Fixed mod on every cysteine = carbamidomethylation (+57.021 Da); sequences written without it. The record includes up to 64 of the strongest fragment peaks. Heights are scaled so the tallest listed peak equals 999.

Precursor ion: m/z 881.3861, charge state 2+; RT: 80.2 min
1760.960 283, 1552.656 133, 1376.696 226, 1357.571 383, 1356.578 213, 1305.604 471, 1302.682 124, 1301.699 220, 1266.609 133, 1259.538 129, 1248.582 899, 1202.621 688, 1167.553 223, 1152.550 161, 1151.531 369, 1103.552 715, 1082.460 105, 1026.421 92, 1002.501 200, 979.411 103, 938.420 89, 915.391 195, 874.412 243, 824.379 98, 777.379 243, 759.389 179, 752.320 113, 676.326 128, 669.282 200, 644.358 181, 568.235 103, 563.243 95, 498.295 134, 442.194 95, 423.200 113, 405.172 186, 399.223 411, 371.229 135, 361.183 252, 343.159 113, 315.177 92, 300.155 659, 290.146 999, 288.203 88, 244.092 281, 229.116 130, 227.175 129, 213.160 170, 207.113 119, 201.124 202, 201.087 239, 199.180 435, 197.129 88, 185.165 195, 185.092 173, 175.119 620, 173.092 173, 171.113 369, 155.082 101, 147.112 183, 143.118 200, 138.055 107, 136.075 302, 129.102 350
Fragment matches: {"136.075": "Imm-Y", "175.119": "y1", "199.180": "a2", "227.175": "b2", "290.146": "y2", "405.172": "y3", "568.235": "y4", "669.282": "y5", "752.320": "y6-CH4SO"}
Candidates, best first:
#1 IIDPSEQYM(ox)TYN(deam)DR	65%
#2 IIDP(ox)SEQYMTYN(deam)DR	10%
Too few site-determining ions to place the modification firmly.
Observed mass: 1760.758 Da

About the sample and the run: The sample comes from Schistosoma mansoni. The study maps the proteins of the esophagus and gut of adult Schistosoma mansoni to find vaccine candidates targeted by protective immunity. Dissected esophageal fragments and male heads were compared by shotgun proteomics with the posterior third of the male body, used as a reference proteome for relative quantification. Sample details: material: male posterior third (back end); time: adult, 45 days after mouse infection; sex: male. Enzymatic digestion was performed using trypsin.